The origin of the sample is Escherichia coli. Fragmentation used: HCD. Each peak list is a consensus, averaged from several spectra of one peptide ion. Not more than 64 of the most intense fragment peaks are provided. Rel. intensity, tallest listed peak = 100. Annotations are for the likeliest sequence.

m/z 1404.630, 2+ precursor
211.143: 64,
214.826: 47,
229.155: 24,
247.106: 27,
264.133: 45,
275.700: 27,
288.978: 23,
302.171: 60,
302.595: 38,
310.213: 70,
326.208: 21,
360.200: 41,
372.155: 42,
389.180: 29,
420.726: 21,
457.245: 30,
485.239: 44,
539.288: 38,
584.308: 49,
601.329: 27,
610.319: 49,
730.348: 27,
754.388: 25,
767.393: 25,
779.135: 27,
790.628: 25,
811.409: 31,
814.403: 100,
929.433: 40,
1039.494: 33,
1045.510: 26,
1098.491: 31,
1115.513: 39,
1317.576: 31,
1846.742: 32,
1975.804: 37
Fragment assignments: 814.403 y7, 310.213 internal PIV, 211.143 internal PI, 584.308 b5-17, 610.319 y5, 264.133 a2, 485.239 b4-17, 372.155 b3-17, 929.433 y8, 1115.513 y9, 539.288 y4, 1975.804 y17, 1846.742 y16, 1317.576 y11, 1098.491 y9-17, 389.180 b3, 601.329 b5
Match: QYPIVSI(diox)EDGLDESDWDGFAYQTK
Certainty: very likely
Modifications: dioxidation on I7; Chemical formula: C125H178N28O46; Intensity explained: 57%; Protein: Enolase (eno, P0A6P9); Taxon: Escherichia coli; Order not fixed by the main ion series: Q1-P3, I4-V5, S6-I7, D9-E13, S14-D15, G18-F19, Y21-K24